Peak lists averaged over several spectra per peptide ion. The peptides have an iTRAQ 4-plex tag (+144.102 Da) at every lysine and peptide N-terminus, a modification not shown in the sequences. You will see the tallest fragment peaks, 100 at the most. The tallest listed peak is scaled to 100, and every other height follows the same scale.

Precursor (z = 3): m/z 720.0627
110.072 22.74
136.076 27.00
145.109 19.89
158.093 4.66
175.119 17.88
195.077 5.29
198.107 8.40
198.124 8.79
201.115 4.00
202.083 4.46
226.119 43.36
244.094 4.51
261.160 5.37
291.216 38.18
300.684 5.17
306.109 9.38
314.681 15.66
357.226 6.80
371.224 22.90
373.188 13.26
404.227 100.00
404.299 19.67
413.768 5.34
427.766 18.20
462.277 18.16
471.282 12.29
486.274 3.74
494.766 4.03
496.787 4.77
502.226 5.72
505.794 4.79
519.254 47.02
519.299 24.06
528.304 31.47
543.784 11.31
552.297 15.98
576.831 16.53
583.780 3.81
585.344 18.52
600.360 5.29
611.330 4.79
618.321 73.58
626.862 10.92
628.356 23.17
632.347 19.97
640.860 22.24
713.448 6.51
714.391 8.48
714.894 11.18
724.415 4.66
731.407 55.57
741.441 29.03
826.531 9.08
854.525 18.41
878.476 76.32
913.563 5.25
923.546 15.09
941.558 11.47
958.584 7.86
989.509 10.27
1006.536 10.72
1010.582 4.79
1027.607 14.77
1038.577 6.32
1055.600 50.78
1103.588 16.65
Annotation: y(1) +R (175.119), y(4) +GAT (404.227), y(5) +D (519.254), y(6) +V (618.321), y(7) +I (731.407), y(8) +F (878.476), y(9) +Q (1006.536), y(10) +P (1103.588), y(10)++ (552.297), b(4) (628.356), b(4)++ (314.681), b(5) +L (741.441), b(5)++ (371.224), b(6) +L (854.525), b(6)++ (427.766), b(7) +S (941.558), b(7)++ (471.282), b(8) +N (1055.600), b(8)++ (528.304), b(9)++ +P (576.831), b(10)++ +Q (640.860), b(11)++ +F (714.391), y(1)-NH3 (158.093), y(5)-NH3 (502.226), y(9)-NH3 (989.509), y(9)-H2O++ (494.766), y(10)-NH3++ (543.784), b(4)-NH3 (611.330), b(5)-NH3 (724.415), b(7)-H2O (923.546), b(7)-H2O++ (462.277), b(8)-NH3 (1038.577), b(8)-H2O++ (519.299), b(10)-NH3++ (632.347), a(4) (600.360), a(5) (713.448), a(6) (826.531), a(7) (913.563), a(8) (1027.607), int. PQ-CO (198.124), int. SN (202.083), int. PQ (226.119), int. DGA (244.094), int. FI (261.160), int. PQF (373.188), int. PQFI (486.274), int. PQFIV (585.344), cleaved tag (145.109), b(11)++ M+1 (714.894)
Suggested sequence: RPTELLSNPQFIVDGATR
Confidence in the match: 99%
Modified residues: only the fixed ones | Formula: C92[13C]3H156N27[15N]O29 | Order taken from the database: R1-E4, G15-T17

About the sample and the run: In terms of species, the sample is from Plasmodium falciparum. Precursors were fragmented using HCD.